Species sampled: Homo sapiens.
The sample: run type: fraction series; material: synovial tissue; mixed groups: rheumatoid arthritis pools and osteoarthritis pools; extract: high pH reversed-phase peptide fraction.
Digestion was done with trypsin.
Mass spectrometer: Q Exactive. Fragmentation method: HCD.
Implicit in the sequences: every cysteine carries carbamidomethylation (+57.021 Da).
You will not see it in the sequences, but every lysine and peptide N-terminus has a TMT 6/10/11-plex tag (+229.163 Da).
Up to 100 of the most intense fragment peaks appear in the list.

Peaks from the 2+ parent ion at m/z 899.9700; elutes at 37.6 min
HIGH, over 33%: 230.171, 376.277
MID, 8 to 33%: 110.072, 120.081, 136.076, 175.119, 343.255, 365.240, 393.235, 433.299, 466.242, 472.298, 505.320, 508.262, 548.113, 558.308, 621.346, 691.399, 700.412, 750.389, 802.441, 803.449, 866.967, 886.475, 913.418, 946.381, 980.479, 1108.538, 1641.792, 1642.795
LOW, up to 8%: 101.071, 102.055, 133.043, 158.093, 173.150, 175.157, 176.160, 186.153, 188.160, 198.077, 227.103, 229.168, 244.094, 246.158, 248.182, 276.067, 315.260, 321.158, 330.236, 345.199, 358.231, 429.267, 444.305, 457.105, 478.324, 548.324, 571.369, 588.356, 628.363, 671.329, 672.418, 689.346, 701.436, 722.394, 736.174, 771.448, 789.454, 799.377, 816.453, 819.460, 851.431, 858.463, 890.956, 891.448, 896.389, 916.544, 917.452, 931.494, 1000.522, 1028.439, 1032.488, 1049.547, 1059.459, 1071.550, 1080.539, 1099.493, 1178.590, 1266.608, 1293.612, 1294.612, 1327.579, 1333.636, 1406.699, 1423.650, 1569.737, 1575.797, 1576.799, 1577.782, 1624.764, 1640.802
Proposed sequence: YLDETEQWEK - high, 99%
Modified residues: only the fixed ones
Elemental formula: C76[13C]8H125N15[15N]2O26
Monoisotopic mass: 1797.9191 Da
Mass error: +3.5 ppm
Explained intensity: 43%
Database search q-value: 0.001
Protein match: Complement C3 (C3, P01024)
Organism: Homo sapiens
Residues the ladder does not order: none
Ion assignments: y1 +K at 376.277, y2 +E at 505.320, y3 +W at 691.399, y4 +Q at 819.460, y6 +TE at 1049.547, y7 +E at 1178.590, y8 +D at 1293.612, y9 +L at 1406.699, b1 +Y at 393.235, b3 +LD at 621.346, b4 +E at 750.389, b5 +T at 851.431, b6 +E at 980.479, b7 +Q at 1108.538, b8 +W at 1294.612, b9 +E at 1423.650, y5-17^2 at 466.242, a1 at 365.240, a2 at 478.324, a4 at 722.394, a7 at 1080.539, prec-18^2 at 890.956, prec-17^2 at 891.448, immonium Q at 101.071, immonium E at 102.055, immonium Y at 136.076, cleaved tag at 230.171